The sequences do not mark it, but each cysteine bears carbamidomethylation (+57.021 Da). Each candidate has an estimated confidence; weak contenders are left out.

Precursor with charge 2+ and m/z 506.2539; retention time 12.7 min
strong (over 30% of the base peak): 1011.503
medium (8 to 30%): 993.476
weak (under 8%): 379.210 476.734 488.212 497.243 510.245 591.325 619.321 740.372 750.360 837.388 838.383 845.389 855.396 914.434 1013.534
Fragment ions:
* 740.372 = y6+
* 855.396 = y7+
* 619.321 = b5+
* 750.360 = b6+
* 837.388 = b7+
* 838.383 = y7-NH3+
* 591.325 = a5+
* 497.243 = p-H2O++
* 1011.503 = p+
Sequence: RDFSLMSR
Assignment confidence: good
Chemical formula: C42H70N14O13S | Error: -3.5 ppm | Cleavages seen: 5 of 7 | Protein: RNA helicase (Amuc_0452, B2UNH8) | Residues: 351-358 | Observed mass: 1010.493 Da | Stretches of unproven order: F3-L5

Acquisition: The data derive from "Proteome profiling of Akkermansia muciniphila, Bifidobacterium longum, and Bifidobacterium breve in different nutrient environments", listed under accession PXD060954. The biological material was derived from Akkermansia muciniphila ATCC BAA-835. Sample conditions: strain: ATCC BAA-835; treatment: monoculture; medium: BHI base medium; material: cell pellet; time: 24 h. The proteins underwent trypsin digestion. The spectra were recorded on timsTOF Pro.